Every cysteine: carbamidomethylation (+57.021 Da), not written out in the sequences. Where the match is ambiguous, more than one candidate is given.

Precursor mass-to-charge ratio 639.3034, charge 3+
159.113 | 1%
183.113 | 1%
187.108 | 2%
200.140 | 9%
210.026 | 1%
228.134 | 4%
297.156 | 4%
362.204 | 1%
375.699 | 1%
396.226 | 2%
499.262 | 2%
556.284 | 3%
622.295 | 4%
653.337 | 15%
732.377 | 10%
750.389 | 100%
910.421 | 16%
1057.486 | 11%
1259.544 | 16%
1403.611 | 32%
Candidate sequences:
  NISVVGSSDFCPPGHNTK, confident, 99%
Modifications: only the fixed ones
Formula: C81H126N24O28S
Error: -0.5 ppm
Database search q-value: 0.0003
Protein's organism: Homo sapiens
Observed mass: 1914.888 Da
Peaks accounted for: 750.389 [y7]; 1403.611 [y13]; 1259.544 [y11]; 910.421 [y8]; 653.337 [y6]; 1057.486 [y9]; 732.377 [y7-H2O]; 200.140 [a2]; 297.156 [b3-H2O]; 228.134 [b2]; 556.284 [y5]; 499.262 [y4]; 396.226 [b4-H2O]; 187.108 [int SV]; 375.699 [y7^2+]; 159.113 [int SV-CO]; 362.204 [y3]

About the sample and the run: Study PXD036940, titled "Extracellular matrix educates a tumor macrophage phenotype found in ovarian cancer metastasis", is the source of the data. The sample originates from Homo sapiens. Decellularized tissue sections; ECM enriched, solubilized in 8 M urea, reduced, alkylated, Lys-C and trypsin digested; label-free nanoUPLC-MS/MS (Orbitrap), Mascot search. Sample details: clinical group: ovarian cancer metastasis; extract: ECM enrichment, urea solubilization, trypsin digest. Digest: trypsin. The peptides were measured on Q Exactive.